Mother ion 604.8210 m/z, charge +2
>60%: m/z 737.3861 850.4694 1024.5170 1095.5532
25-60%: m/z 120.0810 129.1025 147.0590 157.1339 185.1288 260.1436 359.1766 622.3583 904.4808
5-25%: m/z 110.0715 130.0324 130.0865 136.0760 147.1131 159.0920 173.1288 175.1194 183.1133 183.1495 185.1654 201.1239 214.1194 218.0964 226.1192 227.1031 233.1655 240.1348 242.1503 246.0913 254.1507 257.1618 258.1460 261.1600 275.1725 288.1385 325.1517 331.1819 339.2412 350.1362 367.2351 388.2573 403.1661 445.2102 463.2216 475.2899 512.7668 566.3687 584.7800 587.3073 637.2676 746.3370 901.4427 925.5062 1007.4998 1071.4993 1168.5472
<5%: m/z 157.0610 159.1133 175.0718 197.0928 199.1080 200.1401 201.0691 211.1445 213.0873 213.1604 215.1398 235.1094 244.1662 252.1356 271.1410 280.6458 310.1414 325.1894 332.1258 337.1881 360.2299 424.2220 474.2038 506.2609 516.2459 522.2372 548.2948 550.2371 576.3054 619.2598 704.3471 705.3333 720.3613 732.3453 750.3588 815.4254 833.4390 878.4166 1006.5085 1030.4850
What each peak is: 147.1131 y1+; 275.1725 y2+; 388.2573 y3+; 475.2899 y4+; 622.3583 y5+; 737.3861 y6+; 850.4694 y7+; 1024.5170 y8+; 512.7668 y8++; 1095.5532 y9+; 185.1288 b2+; 359.1766 b3+; 129.1025 y1-H2O+; 130.0865 y1-NH3+; 257.1618 y2-H2O+; 258.1460 y2-NH3+; 720.3613 y6-NH3+; 833.4390 y7-NH3+; 1006.5085 y8-H2O+; 1007.4998 y8-NH3+; 157.1339 a2+; 331.1819 a3+; 173.1288 int(SL-CO); 183.1133 int(SL-H2O); 201.1239 int(SL); 218.0964 int(AC[Propionamide]-CO); 235.1094 int(FS); 242.1503 int(LQ); 246.0913 int(AC[Propionamide]); 260.1436 int(C[Propionamide]L-CO); 288.1385 int(C[Propionamide]L); 332.1258 int(DFS-H2O); 350.1362 int(DFS); 403.1661 int(C[Propionamide]LD); 463.2216 int(LDFS); 474.2038 int(AC[Propionamide]LD); 550.2371 int(C[Propionamide]LDF); 120.0810 Imm-F
Candidate peptides:
1) IAC[Propionamide]LDFSLQK [high, 90%]
Modifications: propionamide on C3 | Precursor error: +0.3 ppm | Bonds covered: 9 of 9 | Protein match: T-complex protein 1 subunit alpha (TCP1, P17987) | Residues: 234-243 | Protein's organism: Homo sapiens | Neutral mass: 1207.627 Da

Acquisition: The biological material was derived from Homo sapiens. Sample details: strain: HEK-293T; material: cells; genotype: Flag empty vector; treatment: anti-Flag immunoprecipitation; time: 48 h after transfection; extract: Flag M2-agarose pull-down, SDS-PAGE. Cleavage enzyme: trypsin. The measurements used Orbitrap Fusion Lumos as the mass spectrometer and HCD for fragmentation.